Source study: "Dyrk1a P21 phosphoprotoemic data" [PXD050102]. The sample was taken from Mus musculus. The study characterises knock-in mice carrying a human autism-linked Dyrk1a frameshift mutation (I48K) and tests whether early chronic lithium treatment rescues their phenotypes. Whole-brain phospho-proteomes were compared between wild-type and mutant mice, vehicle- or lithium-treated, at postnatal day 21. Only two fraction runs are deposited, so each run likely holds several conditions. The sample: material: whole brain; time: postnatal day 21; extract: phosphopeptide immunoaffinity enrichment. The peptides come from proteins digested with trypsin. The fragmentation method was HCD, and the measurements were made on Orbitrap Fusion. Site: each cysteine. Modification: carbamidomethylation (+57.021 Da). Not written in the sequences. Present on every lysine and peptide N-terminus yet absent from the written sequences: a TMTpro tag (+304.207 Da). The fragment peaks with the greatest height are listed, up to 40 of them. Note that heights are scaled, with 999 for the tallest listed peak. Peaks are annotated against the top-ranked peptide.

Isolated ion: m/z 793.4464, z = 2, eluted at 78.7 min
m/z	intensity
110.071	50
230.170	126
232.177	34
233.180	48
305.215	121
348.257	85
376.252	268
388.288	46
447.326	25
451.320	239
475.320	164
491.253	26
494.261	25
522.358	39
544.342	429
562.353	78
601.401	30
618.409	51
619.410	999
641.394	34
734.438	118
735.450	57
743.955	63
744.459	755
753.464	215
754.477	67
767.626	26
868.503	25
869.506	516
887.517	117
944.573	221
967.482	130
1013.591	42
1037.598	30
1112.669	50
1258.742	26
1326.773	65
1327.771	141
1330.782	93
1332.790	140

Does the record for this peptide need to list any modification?
Yes, the following: phosphorylation on S3.

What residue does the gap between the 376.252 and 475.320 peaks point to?
The spacing comes out at 99.068. That corresponds to valine (V), residue mass 99.068.

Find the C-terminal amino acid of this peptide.
Lysine, symbol K.

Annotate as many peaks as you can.
451.320 [y1 +K] | 522.358 [y2 +A] | 619.410 [y3 +P] | 734.438 [y4 +D] | 944.573 [y6 +PL] | 376.252 [b1 +A] | 475.320 [b2 +V] | 967.482 [b6] | 601.401 [y3-H2O] | 1013.591 [y7-H3PO4] | 1112.669 [y8-H3PO4] | 544.342 [b3-H3PO4] | 641.394 [b4-H3PO4] | 754.477 [b5-H3PO4] | 869.506 [b6-H3PO4] | 1037.598 [b8-H3PO4] | 348.257 [a1] | 447.326 [a2] | 744.459 [p-H3PO4^2] | 494.261 [internal PLDPA] | 305.215 [whole tag]

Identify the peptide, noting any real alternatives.
AVS(+79.97)PLDPAK 99%

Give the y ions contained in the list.
y1, y2, y3, y4 and y6.

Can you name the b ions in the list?
b1, b2 and b6.